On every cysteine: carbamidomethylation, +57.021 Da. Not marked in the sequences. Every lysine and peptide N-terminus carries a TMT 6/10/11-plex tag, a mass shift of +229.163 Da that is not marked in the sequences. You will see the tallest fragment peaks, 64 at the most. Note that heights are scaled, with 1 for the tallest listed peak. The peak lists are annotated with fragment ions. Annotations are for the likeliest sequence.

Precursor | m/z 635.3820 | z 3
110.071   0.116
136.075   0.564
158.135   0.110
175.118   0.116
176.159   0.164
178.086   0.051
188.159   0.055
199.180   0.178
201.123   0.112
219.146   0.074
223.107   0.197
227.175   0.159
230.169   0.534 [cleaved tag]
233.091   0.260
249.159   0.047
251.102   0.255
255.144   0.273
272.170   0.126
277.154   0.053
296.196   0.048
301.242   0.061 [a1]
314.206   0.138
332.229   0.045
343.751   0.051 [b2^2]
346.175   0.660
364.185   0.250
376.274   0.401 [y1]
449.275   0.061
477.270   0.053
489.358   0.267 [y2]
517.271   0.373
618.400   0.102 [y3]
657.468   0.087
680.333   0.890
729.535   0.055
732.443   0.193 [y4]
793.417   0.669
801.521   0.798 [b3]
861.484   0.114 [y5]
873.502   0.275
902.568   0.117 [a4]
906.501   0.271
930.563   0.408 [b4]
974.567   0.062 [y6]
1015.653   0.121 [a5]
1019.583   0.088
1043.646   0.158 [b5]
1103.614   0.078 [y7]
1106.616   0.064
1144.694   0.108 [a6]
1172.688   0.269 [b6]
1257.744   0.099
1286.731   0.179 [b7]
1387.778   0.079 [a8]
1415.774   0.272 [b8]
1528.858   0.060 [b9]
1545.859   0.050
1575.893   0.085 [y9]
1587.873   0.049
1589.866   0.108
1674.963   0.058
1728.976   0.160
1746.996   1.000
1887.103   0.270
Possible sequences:
1. VKDELENELK | 0.99
Modified residues: only the fixed ones
Error: +0.4 ppm
Intensity explained: 34%
Bond coverage: 9 of 9
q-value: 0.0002
Neutral mass: 1903.124 Da
Residues the ladder does not order: none

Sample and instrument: Material from Nematostella vectensis was analysed. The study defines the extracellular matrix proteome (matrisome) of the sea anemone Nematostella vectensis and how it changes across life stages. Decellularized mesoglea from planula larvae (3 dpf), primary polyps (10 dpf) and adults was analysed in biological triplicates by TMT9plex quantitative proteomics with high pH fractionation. Conditions of this sample: material: decellularized mesoglea (extracellular matrix). enzyme=trypsin. MS instrument: Q Exactive.